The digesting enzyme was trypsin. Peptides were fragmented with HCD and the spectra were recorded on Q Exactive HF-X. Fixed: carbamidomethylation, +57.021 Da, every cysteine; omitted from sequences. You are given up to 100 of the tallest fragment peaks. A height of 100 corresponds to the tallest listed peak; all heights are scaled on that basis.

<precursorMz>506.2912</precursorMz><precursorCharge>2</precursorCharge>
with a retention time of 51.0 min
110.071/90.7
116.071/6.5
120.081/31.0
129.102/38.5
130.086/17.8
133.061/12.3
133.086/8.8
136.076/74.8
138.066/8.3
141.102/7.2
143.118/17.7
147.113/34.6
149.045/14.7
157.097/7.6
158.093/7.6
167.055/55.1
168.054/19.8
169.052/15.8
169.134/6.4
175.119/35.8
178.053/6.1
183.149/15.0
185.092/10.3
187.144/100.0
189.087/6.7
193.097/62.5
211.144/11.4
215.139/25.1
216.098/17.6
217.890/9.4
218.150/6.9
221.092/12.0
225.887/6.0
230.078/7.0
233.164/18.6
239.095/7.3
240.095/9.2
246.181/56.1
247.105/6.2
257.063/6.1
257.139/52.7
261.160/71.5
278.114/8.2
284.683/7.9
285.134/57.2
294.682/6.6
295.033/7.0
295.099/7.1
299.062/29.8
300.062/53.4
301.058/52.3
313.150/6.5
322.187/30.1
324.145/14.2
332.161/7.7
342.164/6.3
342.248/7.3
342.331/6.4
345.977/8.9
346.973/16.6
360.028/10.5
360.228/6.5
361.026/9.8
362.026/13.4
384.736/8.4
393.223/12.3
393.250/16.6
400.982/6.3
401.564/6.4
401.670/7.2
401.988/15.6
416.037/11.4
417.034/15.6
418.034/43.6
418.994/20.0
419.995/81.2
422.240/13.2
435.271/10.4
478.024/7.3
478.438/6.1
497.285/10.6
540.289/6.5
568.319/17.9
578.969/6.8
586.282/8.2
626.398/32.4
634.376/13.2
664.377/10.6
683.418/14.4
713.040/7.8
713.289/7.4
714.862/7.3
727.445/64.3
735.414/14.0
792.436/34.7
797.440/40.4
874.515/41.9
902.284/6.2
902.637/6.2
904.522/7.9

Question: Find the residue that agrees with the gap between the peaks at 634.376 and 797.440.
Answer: Gap 163.064: tyrosine (Y), residue mass 163.063.

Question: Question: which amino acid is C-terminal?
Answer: Lysine (K).

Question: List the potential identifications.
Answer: TLYTSSLVK (highly likely, 95%)

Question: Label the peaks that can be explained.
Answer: y1-H2O (129.102) | y1-NH3 (130.086) | Y immonium (136.076) | y1 (147.113) | a2 (187.144) | b2 (215.139) | y2 (246.181) | precursor-H2O++ (497.285) | y6 (634.376) | y7 (797.440)

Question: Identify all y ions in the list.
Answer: y1, y2, y6 and y7.